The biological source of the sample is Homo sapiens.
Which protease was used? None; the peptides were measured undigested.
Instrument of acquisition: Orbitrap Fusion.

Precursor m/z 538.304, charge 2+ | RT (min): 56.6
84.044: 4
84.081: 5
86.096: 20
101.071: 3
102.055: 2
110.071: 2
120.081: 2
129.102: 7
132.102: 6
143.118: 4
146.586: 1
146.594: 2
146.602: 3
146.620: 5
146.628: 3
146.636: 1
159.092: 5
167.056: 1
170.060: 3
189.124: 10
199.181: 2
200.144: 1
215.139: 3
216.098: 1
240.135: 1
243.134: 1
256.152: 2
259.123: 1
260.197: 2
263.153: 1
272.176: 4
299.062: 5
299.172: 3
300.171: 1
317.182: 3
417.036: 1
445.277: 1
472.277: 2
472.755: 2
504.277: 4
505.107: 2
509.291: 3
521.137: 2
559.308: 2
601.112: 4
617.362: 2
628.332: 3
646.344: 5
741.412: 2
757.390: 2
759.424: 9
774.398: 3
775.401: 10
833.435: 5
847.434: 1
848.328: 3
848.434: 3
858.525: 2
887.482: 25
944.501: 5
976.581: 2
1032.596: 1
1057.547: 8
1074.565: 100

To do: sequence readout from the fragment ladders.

The precursor has m/z 538.304 and charge 2+, which gives a neutral mass of 1074.593 Da.

y ladder as read from the C-terminus, with water plus a proton (19.018) as the base:
y1 132.102: +113.084 = L/I
y2 189.124: +57.022 = G
y3 317.182: +128.058 = Q
What remains between the final y ion and the whole peptide (MH+)? 758.42 = a stretch that the mass alone does not identify

The b-ion series, read from the N-terminus, with a start of 1.007 (one proton):
b? 472.277: +471.270 = a stretch that the mass alone does not identify
b? 559.308: +87.031 = S
b? 646.344: +87.036 = S
b? 759.424: +113.080 = L/I
b? 887.482: +128.058 = Q
b? 944.501: +57.019 = G
From the final b ion to the whole peptide (MH+ minus water): 113.09 = L/I

From these steps alone: [471.270 Da]SSLQGL. Read L as L or I.

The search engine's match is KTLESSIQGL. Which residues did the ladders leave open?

Gap 471.270 -> KTLE (471.269)
Total: 1074.592 Da calculated, 1074.593 Da from the precursor.

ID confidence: almost certain, 99%
Fragment assignments: b8 = 887.482 | imm L/I = 86.096 | y2 = 189.124 | b7 = 759.424 | y1 = 132.102 | b6 = 646.344 | imm K-NH3 = 84.081 | b9 = 944.501 | imm E-H2O = 84.044 | y3-H2O = 299.172 | imm Q = 101.071 | b6-H2O = 628.332 | y3 = 317.182 | b9^2+ = 472.755 | b5 = 559.308 | b4 = 472.277 | b7-H2O = 741.412 | imm E = 102.055